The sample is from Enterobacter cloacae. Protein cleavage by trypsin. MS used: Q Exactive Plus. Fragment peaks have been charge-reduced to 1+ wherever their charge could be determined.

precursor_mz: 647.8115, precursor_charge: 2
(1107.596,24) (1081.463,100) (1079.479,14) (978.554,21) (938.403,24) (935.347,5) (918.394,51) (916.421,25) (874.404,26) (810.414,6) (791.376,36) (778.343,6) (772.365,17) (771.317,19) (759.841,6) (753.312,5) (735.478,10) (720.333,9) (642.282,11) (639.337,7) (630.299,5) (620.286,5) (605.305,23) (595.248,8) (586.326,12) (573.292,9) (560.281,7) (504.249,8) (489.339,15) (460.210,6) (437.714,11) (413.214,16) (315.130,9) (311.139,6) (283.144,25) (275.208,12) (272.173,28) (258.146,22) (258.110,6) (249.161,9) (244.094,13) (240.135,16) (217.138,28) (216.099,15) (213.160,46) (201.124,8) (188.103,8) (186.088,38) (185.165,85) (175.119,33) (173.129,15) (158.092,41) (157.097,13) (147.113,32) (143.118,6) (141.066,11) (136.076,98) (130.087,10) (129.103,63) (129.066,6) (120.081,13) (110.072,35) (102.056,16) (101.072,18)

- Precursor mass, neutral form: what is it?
  The calculation (m/z − 1.00728) × 2 returns 1293.608 Da.

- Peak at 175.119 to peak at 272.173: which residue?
  A gap of 97.054 fits proline (P), residue mass 97.053.

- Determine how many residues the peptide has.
  Residue count: 12.

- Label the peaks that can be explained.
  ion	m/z
a2	129.103
b2	157.097
y1-NH3	158.092
y1	175.119
b3-H2O	240.135
b3	258.146
y2	272.173
b5	504.249
y5	573.292
y6	720.333
y7	791.376
y8-CH4SO	874.404
y8	938.403

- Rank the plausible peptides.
  GVTVM[Oxidation]AM[Oxidation]DSVPR
Confidence: 0.95
Likely also present: VLYFENDHEK/2 at m/z 647.31, with y1 147.113, b2 213.160, y3 413.214, y5 642.282, y7 918.394, y8 1081.463